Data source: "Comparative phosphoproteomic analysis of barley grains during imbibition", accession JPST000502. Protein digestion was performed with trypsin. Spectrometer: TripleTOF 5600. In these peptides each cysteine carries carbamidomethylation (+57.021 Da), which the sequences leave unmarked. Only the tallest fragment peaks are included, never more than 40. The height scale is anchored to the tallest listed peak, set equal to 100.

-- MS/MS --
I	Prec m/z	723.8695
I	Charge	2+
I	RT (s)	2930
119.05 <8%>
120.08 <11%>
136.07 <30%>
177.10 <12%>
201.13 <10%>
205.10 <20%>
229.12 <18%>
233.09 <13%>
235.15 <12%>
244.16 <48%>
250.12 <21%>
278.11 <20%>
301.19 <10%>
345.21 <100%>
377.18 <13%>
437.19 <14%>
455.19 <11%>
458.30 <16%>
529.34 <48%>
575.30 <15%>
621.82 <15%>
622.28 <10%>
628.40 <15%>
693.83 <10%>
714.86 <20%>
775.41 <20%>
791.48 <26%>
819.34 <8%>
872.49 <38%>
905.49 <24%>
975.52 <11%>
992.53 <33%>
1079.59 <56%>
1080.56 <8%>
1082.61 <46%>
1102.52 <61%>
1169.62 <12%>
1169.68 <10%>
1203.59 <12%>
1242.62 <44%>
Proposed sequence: GFYSSNYVAITPK
Probability correct: 0.99
Other possibilities: none in contention
Elemental formula: C68H99N15O20
Theoretical neutral mass: 1445.7191 Da
Matched intensity: 70%
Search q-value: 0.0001
Fragment assignments:
| m/z | ion |
|---|---|
| 120.08 | Imm-F |
| 136.07 | Imm-Y |
| 177.10 | a2 |
| 205.10 | b2 |
| 244.16 | y2 |
| 250.12 | int. NY-CO |
| 278.11 | int. NY |
| 345.21 | y3 |
| 377.18 | int. NYV |
| 437.19 | b4-H2O |
| 455.19 | b4 |
| 458.30 | y4 |
| 529.34 | y5 |
| 621.82 | y11++ |
| 628.40 | y6 |
| 714.86 | precursor-H2O++ |
| 791.48 | y7 |
| 819.34 | b7 |
| 975.52 | y9-NH3 |
| 992.53 | y9 |
| 1079.59 | y10 |
| 1102.52 | b10 |
| 1242.62 | y11 |